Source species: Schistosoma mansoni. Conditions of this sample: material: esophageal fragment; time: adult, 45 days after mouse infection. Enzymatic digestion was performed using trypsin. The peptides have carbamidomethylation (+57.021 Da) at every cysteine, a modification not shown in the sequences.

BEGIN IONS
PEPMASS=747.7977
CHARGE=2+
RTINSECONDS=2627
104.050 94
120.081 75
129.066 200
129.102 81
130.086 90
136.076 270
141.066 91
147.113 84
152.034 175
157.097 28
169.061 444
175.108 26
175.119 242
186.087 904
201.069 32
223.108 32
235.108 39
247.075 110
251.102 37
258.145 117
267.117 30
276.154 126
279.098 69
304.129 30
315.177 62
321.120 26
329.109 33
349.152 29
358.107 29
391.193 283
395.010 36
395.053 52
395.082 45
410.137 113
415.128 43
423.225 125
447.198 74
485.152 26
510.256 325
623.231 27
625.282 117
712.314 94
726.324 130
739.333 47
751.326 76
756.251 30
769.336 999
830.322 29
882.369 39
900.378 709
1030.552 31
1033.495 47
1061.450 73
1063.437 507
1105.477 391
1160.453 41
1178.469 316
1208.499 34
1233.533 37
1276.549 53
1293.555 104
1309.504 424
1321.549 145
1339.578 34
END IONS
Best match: GQMDYMGSDSFEK, 0.99
Monoisotopic mass: 1493.5803 Da
Precursor error: +0.4 ppm
Matched intensity: 70%
Bonds covered: 11 of 12
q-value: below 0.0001
Protein match: glycogenin glucosyltransferase (A0A3Q0KC44)
Residues: 297-309
Protein's organism: Schistosoma mansoni
Stretches of unproven order: G1-Q2
Explained peaks: y1 147.113, y2 276.154, y3 423.225, y4 510.256, y5 625.282, y6 712.314, y7 769.336, y8 900.378, y9 1063.437, y10 1178.469, y11 1309.504, b2 186.087, y1-H2O 129.102, y1-NH3 130.086, y2-H2O 258.145, y7-H2O 751.326, y8-H2O 882.369, y10-H2O 1160.453, b2-NH3 169.061, b4-NH3 415.128, internal SF 235.108, internal MD 247.075, internal DY-CO 251.102, internal DY 279.098, internal MDY 410.137, immonium M 104.050, immonium F 120.081, immonium Y 136.076